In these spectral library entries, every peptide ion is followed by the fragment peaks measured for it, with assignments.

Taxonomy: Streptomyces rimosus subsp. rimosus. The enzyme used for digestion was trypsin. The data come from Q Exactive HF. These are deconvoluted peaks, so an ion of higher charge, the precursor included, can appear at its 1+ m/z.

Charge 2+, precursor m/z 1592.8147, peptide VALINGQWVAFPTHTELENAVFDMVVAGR
3184.676 <9999>
1986.987 <5507>
2204.115 <4528>
2133.077 <3313>
632.357 <3044> = y6
1986.003 <2915>
3167.656 <2468>
1650.822 <1693> = y15
2303.183 <1481>
894.452 <1156> = y8
882.486 <1062> = b8
1787.881 <1048> = y16
1178.602 <1000> = y11
2489.263 <953>
2788.369 <947> = y25
1549.773 <809> = y14
284.198 <771> = b3
1307.650 <771> = y12
1420.728 <737> = y13
981.556 <676> = b9
2553.309 <668> = b23
1052.595 <666> = b10
303.179 <657> = y3
1988.930 <605>
1968.972 <600> = y18-NH3
2303.160 <595> = y21
402.247 <589> = y4
2674.319 <586> = y24
747.383 <586> = y7
2489.235 <539> = y22
865.462 <527> = b8-NH3
696.407 <511> = b7
3169.626 <496>
1594.831 <480>
2133.054 <453> = y19
1064.561 <439> = y10
1199.666 <416> = b11
993.512 <407>
232.141 <407> = y2
679.379 <380> = b7-NH3
501.315 <367> = y5
3014.567 <357>
964.533 <340> = b9-NH3
2204.095 <334> = y20
769.403 <332>
2207.066 <311>
837.471 <309>
1889.929 <292>
1035.572 <292> = b10-NH3
2116.039 <288> = y19-NH3
2122.079 <287>
2187.069 <287> = y20-NH3
2291.197 <273> = b21
486.212 <272> = internal NGQW
585.286 <258>
2007.037 <258> = b18
656.316 <256>
1534.814 <253> = b14
3149.636 <251>
854.494 <250> = a8
300.131 <249> = internal NGQ
868.475 <249>
2901.449 <246> = y26
953.531 <242>
How sure: 99%

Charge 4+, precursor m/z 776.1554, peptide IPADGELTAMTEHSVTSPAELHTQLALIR
1550.796 <9999>
848.427 <7138>
1121.539 <7001>
2988.516 <4541> = y28
814.516 <3257> = y7
1361.795 <3213> = y12
951.579 <2920> = y8
2890.439 <2413>
1485.759 <2358> = y28-H2O²⁺
1350.653 <2319>
1564.776 <1943>
1062.600 <1791>
1192.594 <1631>
908.489 <1516>
2819.434 <1498>
1545.792 <1438>
2406.247 <1380> = y22
2519.318 <1365> = y23
804.399 <1323>
1097.567 <1271>
1064.658 <1261> = y9
713.470 <1150> = y6
1249.607 <1142>
397.219 <1087>
2821.406 <1078>
691.317 <1060>
249.160 <1034>
1234.605 <1025>
733.371 <992>
2305.189 <962> = y21
2389.249 <955> = y22-NH3
2873.443 <888> = y27-H2O
868.498 <863> = y16²⁺
284.125 <854> = internal PAD
256.145 <825>
2802.416 <823> = y26-H2O
1648.950 <810> = y15
1437.727 <808> = y27-NH3²⁺
244.166 <807>
974.511 <806>
1227.597 <769>
355.163 <749>
1340.661 <749>
470.190 <742> = internal PADGE
963.450 <713>
1096.543 <710>
2705.390 <709> = y25
554.260 <704>
470.262 <698>
1034.487 <691>
277.154 <691>
583.274 <655> = b6
1052.068 <655> = y19²⁺
1549.876 <649> = y14
997.509 <628>
1874.049 <612>
937.016 <599> = y17²⁺
795.401 <594>
832.437 <592>
868.989 <578>
298.142 <559> = internal PAE
767.398 <557>
1448.825 <552> = y13
890.478 <546>
How sure: 99%

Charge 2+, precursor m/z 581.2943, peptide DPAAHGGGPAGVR
1003.572 <9999>
807.423 <8945> = y9
1046.553 <6608> = y12
670.363 <6024> = y8
110.072 <4272> = immonium H
129.103 <3523>
84.082 <3448>
175.120 <3070> = y1
341.219 <2620>
878.460 <2521> = y10
284.125 <2441> = b3
564.329 <2365>
131.082 <1598>
191.088 <1315>
147.113 <1287>
1074.608 <1271>
244.166 <1227>
241.130 <1215>
986.546 <1167>
918.482 <1039>
251.150 <1005>
613.350 <937> = y7
1003.560 <888>
889.475 <879>
185.092 <864> = a2
86.097 <838>
398.242 <800>
169.097 <788> = internal PA
130.086 <725>
355.161 <723> = b4
949.500 <713> = y11
275.209 <701>
299.172 <701>
195.088 <699> = internal HG
213.087 <690> = b2
350.219 <663>
209.104 <657> = internal AH
1035.582 <629>
232.141 <617>
159.077 <611>
141.102 <512> = internal PA-CO
737.416 <501>
158.093 <497> = y1-NH3
258.158 <489>
115.087 <487>
760.405 <470>
492.223 <467> = b5
223.155 <457>
226.156 <443>
352.171 <438>
266.119 <432> = b3-H2O
240.134 <424> = internal PAA
101.108 <409>
226.120 <389> = internal GPA
517.271 <380>
464.225 <379> = a5
906.518 <376>
408.235 <366>
422.214 <352>
101.071 <351>
308.172 <351>
764.413 <341>
453.271 <340>
480.782 <339>
How sure: 99%

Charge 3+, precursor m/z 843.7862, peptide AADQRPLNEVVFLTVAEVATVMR
876.463 <9999> = y8
1193.640 <9003>
1094.562 <8232> = b10
1321.722 <6767>
688.345 <6445>
1080.582 <5195>
212.104 <4992>
805.426 <4936> = y7
183.150 <4931>
995.505 <4494>
975.532 <4079> = y9
1206.588 <3991>
1076.579 <3903> = y10
235.145 <3632>
539.288 <3630>
995.495 <3518> = b9
2056.030 <3430>
668.349 <3401>
1193.632 <3288> = b11
311.172 <2829>
1319.671 <2722>
577.316 <2693> = y5
767.418 <2666>
1456.730 <2634>
1536.818 <2602> = b14-H2O
676.384 <2588> = y6
455.218 <2433>
1077.568 <2408>
1009.543 <2384>
211.145 <2358>
835.414 <2308>
175.120 <2175> = y1
1340.703 <2076>
1317.678 <2055>
506.276 <2047> = y4
340.187 <1980>
1420.791 <1933>
1066.567 <1921> = a10
1527.766 <1893>
344.197 <1869>
1336.731 <1849> = y12
948.499 <1784>
554.284 <1767>
1189.658 <1734> = y11
880.503 <1712>
1340.693 <1636> = b12
1599.816 <1616>
1078.550 <1606>
946.502 <1440>
274.188 <1434>
996.038 <1335>
1133.592 <1284>
1264.706 <1193>
1926.000 <1131>
2266.156 <1120>
1521.838 <1088>
797.409 <1082>
779.396 <1053>
738.402 <1039>
1165.632 <1037> = a11
469.228 <969>
552.267 <928>
651.335 <925>
542.272 <913> = b5
How sure: 99%